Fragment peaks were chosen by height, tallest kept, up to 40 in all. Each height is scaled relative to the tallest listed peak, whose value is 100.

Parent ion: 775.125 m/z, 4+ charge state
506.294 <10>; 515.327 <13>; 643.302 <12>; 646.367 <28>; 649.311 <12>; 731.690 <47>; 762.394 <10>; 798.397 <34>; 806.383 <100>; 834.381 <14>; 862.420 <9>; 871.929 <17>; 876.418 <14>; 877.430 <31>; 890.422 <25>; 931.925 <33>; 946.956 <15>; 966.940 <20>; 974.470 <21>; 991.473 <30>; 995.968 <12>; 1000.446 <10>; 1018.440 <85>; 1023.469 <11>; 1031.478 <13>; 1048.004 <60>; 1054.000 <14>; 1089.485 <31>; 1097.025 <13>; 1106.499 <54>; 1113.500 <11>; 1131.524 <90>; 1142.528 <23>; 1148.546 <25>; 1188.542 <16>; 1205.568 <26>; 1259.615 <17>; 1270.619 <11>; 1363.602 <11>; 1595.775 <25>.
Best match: EVREEYPDIKYDELIVDNAC(cam)MQLVR 0.99
PTMs: carbamidomethylation on C20
Calculated mass: 3096.4896 Da
Intensity explained: 47%
Backbone bonds with an ion: 11 of 24
Protein: Isopropylmalate dehydrogenase-like domain-containing protein (PPAR00522_LOCUS17778, A0A7S0VFD1)
Residues: 214-238
Order not fixed by the main ion series: E1-E5, Y6-D8, Y11-L14, A19-C20, Q22-R25
Peak annotations:
506.294 <10> "?"; 515.327 <13> "y4"; 643.302 <12> "b5"; 646.367 <28> "y5"; 649.311 <12> "?"; 731.690 <47> "?"; 762.394 <10> "?"; 798.397 <34> "?"; 806.383 <100> "?"; 834.381 <14> "?"; 862.420 <9> "?"; 871.929 <17> "?"; 876.418 <14> "?"; 877.430 <31> "y7"; 890.422 <25> "b14^2"; 931.925 <33> "?"; 946.956 <15> "b15^2"; 966.940 <20> "?"; 974.470 <21> "?"; 991.473 <30> "y8"; 995.968 <12> "?"; 1000.446 <10> "?"; 1018.440 <85> "b8"; 1023.469 <11> "?"; 1031.478 <13> "?"; 1048.004 <60> "?"; 1054.000 <14> "b17^2"; 1089.485 <31> "y9-NH3"; 1097.025 <13> "?"; 1106.499 <54> "y9"; 1113.500 <11> "b9-H2O"; 1131.524 <90> "b9"; 1142.528 <23> "?"; 1148.546 <25> "?"; 1188.542 <16> "y10-NH3"; 1205.568 <26> "y10"; 1259.615 <17> "b10"; 1270.619 <11> "?"; 1363.602 <11> "?"; 1595.775 <25> "?".

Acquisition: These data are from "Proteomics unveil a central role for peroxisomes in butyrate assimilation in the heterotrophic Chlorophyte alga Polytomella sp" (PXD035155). This sample is of Polytomella sp. SAG 198.80 origin. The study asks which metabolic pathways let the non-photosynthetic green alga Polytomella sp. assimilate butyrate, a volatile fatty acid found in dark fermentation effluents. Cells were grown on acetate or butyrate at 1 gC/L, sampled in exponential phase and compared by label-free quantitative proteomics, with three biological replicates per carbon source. The enzyme used for digestion was trypsin. The experiment used Q Exactive HF as its mass spectrometer.